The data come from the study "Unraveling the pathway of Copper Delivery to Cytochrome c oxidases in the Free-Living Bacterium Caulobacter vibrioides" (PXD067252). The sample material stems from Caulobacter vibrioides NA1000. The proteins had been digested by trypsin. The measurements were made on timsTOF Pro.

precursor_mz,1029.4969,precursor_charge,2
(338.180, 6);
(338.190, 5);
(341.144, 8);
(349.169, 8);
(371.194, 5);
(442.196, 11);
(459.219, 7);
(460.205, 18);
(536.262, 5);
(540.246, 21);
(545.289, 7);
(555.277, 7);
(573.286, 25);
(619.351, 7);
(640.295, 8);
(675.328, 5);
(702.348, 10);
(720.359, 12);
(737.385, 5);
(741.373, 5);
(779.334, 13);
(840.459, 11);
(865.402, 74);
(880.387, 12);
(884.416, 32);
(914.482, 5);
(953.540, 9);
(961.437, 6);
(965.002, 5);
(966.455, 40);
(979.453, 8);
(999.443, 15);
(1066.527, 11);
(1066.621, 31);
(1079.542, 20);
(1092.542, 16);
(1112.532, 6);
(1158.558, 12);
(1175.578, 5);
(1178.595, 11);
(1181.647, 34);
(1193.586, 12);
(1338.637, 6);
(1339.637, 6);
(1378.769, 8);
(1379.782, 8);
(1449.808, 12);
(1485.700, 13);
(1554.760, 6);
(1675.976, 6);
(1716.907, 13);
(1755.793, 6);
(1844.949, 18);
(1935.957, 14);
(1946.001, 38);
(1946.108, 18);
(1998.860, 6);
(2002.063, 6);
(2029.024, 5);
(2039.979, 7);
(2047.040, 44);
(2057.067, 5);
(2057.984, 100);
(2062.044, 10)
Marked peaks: 338.180: y2 | 540.246: y4 | 865.402: y7 | 966.455: y8 | 1079.542: y9 | 1178.595: y10 | 1338.637: y11 | 1485.700: y12 | 460.205: b5 | 573.286: b6 | 720.359: b7 | 880.387: b8 | 979.453: b9 | 1092.542: b10 | 1193.586: b11 | 884.416: y15-NH3^2+ | 442.196: b5-H2O | 555.277: b6-H2O | 702.348: b7-H2O | 961.437: b9-H2O | 1175.578: b11-H2O | 545.289: a6 | 2057.984: prec | 371.194: internal AGEI | 1339.637: y11 isotope
Peptide call: TTAGEIFC[Carbamidomethyl]VLTPEVSDYR
P(correct): 99%
Chemical formula: C90H140N22O31S
Monoisotopic mass: 2056.9776 Da
Intensity explained: 52%
Bond coverage: 9 of 17
Protein: Repair PSII-family membrane protein (CCNA_03570, A0A0H3CFA7)
Taxon: Caulobacter vibrioides
Observed mass: 2056.979 Da
Residues the ladder does not order: T1-E5, P12-V14, S15-D16, Y17-R18